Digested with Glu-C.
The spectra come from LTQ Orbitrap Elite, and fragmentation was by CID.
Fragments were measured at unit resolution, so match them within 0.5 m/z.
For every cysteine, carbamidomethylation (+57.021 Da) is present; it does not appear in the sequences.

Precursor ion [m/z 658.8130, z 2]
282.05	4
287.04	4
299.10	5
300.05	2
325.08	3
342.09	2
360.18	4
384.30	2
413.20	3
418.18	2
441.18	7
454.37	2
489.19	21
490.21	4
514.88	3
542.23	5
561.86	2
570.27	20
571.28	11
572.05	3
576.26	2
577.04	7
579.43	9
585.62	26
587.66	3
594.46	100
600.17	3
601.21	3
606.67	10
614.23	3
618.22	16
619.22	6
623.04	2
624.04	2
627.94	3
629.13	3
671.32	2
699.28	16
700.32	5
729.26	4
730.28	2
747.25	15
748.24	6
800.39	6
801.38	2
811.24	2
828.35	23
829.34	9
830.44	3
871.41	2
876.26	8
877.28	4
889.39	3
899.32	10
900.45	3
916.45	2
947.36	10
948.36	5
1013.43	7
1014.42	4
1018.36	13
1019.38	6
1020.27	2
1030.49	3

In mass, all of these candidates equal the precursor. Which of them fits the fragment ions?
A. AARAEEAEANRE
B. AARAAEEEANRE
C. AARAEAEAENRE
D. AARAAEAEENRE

The answer is B. Matched ions (b and y): 14 for A, 17 for B, 13 for C and 13 for D.

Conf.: confident, 99%
Ion assignments:
b8	828.35
y4	489.19
b6	570.27
y5	618.22
b7	699.28
y6	747.25
y9	1018.36
y8	947.36
b9	899.32
b8 isotope	829.34
y7	876.26
b5	441.18
b10	1013.43
y6 isotope	748.24
y9 isotope	1019.38
y5 isotope	619.22
b7 isotope	700.32
b3	299.10
y8 isotope	948.36
a6	542.23
y2-NH3	287.04
b10 isotope	1014.42
y6-H2O	729.26
b3-NH3	282.05
y4 isotope	490.21
y7 isotope	877.28
y5-NH3	601.21
b9 isotope	900.45
y5-H2O	600.17
a5	413.20
a9	871.41
a7	671.32
y3	418.18
b8-NH3	811.24